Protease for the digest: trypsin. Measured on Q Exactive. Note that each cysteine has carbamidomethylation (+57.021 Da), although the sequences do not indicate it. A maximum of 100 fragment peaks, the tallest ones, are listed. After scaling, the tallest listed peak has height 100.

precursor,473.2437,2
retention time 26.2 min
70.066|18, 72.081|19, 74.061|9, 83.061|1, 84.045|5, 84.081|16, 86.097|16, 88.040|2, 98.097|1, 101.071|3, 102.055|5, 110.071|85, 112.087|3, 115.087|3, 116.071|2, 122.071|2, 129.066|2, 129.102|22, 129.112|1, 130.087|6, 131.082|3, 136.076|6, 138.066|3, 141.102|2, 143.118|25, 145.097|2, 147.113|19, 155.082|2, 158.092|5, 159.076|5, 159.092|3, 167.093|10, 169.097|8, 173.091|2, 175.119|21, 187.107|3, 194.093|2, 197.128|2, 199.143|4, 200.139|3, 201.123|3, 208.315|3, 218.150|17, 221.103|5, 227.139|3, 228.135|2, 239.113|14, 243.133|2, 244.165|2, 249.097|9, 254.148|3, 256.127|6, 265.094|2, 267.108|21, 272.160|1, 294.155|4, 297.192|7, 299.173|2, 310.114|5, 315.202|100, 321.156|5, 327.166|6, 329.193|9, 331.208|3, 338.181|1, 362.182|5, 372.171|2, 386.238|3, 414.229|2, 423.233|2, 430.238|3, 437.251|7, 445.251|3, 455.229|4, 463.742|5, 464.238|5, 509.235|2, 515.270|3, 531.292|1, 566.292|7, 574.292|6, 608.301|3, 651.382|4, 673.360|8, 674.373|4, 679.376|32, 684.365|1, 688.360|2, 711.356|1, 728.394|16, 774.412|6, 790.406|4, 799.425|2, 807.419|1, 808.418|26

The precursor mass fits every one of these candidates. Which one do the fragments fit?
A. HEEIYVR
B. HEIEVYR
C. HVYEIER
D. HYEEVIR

Selected: B, HEIEVYR. Matched b and y ions stand at 6 for A, 9 for B, 2 for C and 2 for D.

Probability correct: 99%
Peaks accounted for:
175.119 y1 +R
338.181 y2 +Y
437.251 y3 +V
566.292 y4 +E
679.376 y5 +I
808.418 y6 +E
267.108 b2 +HE
509.235 b4 +IE
608.301 b5 +V
158.092 y1-NH3
321.156 y2-NH3
790.406 y6-H2O
249.097 b2-H2O
362.182 b3-H2O
239.113 a2
464.238 parent-H2O²⁺
72.081 V immonium
84.045 E-H2O immonium
86.097 L/I immonium
102.055 E immonium
110.071 H immonium
112.087 R-NH3 immonium
129.112 R immonium
136.076 Y immonium